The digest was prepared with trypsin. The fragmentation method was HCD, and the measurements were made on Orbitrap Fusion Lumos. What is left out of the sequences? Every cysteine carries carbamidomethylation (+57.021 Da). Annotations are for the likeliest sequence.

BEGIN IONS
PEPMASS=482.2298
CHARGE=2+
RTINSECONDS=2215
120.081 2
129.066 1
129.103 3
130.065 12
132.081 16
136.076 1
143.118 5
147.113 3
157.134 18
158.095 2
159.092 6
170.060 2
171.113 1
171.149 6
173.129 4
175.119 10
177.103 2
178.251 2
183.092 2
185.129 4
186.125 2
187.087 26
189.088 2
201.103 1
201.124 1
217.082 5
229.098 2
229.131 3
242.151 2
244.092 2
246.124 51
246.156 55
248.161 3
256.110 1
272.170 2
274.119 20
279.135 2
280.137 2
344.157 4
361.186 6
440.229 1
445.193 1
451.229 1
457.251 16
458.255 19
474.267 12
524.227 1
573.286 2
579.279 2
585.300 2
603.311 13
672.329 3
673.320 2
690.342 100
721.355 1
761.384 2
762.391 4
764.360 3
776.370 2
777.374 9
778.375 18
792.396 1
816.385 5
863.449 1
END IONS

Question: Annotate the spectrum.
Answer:
m/z 158.095: y1-NH3
m/z 159.092: imm W
m/z 175.119: y1
m/z 189.088: int(SE-CO)
m/z 217.082: int(SE)
m/z 229.131: y2-NH3
m/z 246.124: a2
m/z 246.156: y2
m/z 256.110: b2-H2O
m/z 274.119: b2
m/z 344.157: y3-NH3
m/z 361.186: y3
m/z 445.193: int(SEID)
m/z 474.267: y4
m/z 585.300: y5-H2O
m/z 603.311: y5
m/z 672.329: y6-H2O
m/z 673.320: y6-NH3
m/z 690.342: y6

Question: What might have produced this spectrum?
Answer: SWSEIDAR [very high]

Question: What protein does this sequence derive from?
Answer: Uncharacterized protein (Moth_0670, Q2RKP4), residues 60 to 67; the same sequence is also encoded elsewhere (other genes: 1).

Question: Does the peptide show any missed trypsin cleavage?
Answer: The peptide contains none.

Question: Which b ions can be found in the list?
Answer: b2.

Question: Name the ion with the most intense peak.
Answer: m/z 690.342 = y6; the last 6 residues (SEIDAR), charge 1+.